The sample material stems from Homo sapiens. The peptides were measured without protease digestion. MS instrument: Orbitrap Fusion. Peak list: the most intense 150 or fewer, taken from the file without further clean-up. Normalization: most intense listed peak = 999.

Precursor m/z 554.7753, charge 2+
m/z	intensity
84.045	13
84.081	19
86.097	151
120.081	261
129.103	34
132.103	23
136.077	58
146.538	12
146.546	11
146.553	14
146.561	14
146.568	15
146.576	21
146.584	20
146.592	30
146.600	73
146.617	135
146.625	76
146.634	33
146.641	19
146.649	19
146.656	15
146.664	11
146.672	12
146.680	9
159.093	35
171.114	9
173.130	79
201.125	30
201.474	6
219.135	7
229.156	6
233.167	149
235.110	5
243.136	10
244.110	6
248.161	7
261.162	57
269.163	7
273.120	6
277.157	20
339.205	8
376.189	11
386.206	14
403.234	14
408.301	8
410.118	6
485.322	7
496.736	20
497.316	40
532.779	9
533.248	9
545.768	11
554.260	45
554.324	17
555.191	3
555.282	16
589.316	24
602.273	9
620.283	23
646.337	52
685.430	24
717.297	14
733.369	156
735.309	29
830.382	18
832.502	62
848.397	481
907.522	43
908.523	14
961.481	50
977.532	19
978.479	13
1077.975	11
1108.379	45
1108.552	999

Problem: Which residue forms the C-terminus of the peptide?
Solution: Leucine or isoleucine (L/I)

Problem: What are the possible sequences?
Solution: FLDSGWRDL, probability 99%

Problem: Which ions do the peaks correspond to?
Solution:
prec: 1108.552
y7: 848.397
imm(F): 120.081
y6: 733.369
imm(L/I): 86.097
a2: 233.167
b2: 261.162
y5: 646.337
y8: 961.481
imm(W): 159.093
y4: 589.316
y1: 132.103
y7-H2O: 830.382
y3-NH3: 386.206
y3: 403.234
prec-H2O^2: 545.768
b3: 376.189
GW internal: 244.110

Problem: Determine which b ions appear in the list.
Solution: b2 and b3.